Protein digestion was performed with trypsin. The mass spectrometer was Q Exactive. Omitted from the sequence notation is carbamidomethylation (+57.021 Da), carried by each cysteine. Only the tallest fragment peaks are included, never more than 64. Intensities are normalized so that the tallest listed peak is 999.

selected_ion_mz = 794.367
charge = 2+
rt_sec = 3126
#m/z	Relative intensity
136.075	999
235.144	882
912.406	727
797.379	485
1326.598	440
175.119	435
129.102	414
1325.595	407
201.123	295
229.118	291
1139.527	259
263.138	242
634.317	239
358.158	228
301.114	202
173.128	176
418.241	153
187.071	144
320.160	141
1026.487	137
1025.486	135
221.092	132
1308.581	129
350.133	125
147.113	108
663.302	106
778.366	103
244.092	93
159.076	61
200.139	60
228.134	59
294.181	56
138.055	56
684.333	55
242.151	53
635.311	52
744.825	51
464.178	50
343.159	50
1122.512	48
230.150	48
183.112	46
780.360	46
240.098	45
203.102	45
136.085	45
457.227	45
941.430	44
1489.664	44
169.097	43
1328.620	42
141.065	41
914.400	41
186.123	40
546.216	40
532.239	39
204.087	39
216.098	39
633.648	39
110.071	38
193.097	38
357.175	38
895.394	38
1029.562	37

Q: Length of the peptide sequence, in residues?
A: 13 residues.

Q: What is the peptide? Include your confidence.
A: VYGENIDYSEKDR
Certainty: confident
Also possible: none

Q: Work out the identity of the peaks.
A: 136.075 is imm Y, 159.076 is internal-GE-CO, 175.119 is y1, 187.071 is internal-GE, 193.097 is internal-YG-CO, 200.139 is internal-NI-CO, 201.123 is internal-ID-CO, 216.098 is internal-EN-CO, 221.092 is internal-YG, 228.134 is internal-NI, 229.118 is internal-ID, 235.144 is a2, 244.092 is internal-EN, 263.138 is b2, 301.114 is internal-GEN, 320.160 is b3, 343.159 is internal-NID, 350.133 is internal-YGE, 357.175 is internal-ENI, 418.241 is y3, 464.178 is internal-YGEN, 546.216 is b5-NH3, 634.317 is y5, 663.302 is y11(2+), 797.379 is y6, 912.406 is y7, 1025.486 is y8, 1026.487 is y8+i, 1122.512 is y9-NH3, 1139.527 is y9, 1308.581 is y11-NH3, 1325.595 is y11, 1326.598 is y11+i